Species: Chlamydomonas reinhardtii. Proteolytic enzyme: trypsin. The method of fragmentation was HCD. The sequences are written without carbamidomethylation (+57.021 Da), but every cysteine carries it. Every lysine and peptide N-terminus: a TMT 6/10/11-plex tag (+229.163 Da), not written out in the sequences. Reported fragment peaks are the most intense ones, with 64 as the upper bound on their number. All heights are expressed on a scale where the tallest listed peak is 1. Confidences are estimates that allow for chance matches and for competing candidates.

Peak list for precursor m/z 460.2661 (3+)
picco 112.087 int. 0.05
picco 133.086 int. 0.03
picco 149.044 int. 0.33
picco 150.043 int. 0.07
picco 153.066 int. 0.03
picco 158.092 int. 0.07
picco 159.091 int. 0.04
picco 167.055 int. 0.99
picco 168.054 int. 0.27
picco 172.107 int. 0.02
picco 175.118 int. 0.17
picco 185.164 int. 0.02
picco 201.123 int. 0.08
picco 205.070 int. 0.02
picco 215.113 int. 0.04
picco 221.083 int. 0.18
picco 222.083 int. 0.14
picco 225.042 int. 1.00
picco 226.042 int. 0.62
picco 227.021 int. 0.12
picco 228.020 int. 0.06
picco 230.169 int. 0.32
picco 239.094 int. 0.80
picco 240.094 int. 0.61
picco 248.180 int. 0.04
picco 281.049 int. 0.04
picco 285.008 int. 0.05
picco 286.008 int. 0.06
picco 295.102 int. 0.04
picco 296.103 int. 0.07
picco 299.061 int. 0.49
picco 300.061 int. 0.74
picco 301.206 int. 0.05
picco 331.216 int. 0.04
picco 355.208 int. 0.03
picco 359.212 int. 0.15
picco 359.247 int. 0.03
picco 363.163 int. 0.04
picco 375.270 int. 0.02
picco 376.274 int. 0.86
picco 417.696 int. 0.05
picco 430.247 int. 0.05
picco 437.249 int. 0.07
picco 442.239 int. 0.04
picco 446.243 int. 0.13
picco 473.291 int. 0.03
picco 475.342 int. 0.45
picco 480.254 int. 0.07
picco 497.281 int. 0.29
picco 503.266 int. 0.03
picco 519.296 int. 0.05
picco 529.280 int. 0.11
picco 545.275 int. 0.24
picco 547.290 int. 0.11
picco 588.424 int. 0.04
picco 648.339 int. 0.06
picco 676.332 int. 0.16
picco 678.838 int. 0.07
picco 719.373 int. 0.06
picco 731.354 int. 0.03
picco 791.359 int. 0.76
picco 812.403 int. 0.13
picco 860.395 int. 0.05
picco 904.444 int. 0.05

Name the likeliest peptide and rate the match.
ESTEDLVK [near certain, 99%]

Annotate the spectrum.
| m/z | ion |
|---|---|
| 376.274 | y1 |
| 791.359 | b5 |
| 475.342 | y2 |
| 230.169 | whole tag |
| 676.332 | b4 |
| 359.212 | b1 |
| 446.243 | b2 |
| 547.290 | b3 |
| 529.280 | b3-18 |
| 648.339 | a4 |
| 519.296 | a3 |
| 904.444 | b6 |
| 331.216 | a1 |
| 588.424 | y3 |
| 359.247 | y1-17 |